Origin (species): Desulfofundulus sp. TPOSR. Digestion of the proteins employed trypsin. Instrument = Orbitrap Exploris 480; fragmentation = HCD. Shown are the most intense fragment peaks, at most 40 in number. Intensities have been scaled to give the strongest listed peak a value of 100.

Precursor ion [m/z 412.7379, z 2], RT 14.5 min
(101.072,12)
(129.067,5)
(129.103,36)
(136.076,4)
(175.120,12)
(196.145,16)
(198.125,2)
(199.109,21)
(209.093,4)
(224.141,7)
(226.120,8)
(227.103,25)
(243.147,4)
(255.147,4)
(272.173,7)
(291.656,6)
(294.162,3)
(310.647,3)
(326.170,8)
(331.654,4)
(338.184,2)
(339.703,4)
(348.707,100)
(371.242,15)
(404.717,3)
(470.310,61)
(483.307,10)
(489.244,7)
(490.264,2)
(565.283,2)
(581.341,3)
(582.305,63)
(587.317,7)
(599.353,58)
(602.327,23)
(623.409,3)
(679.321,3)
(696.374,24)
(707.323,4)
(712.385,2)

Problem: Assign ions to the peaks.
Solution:
175.120 y1 +R
272.173 y2 +P
371.242 y3 +V
470.310 y4 +V
599.353 y5 +E
348.707 y6^2 +P
129.067 b2 +GA
226.120 b3 +P
255.147 y2-17
581.341 y5-18
339.703 y6-18^2
101.072 a2
198.125 a3
199.109 int(PE-28)
209.093 int(PE-18)
227.103 int(PE)
326.170 int(PEV)

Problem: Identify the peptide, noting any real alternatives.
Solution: GAPEVVPR
Probability correct: 99%
Other candidates: none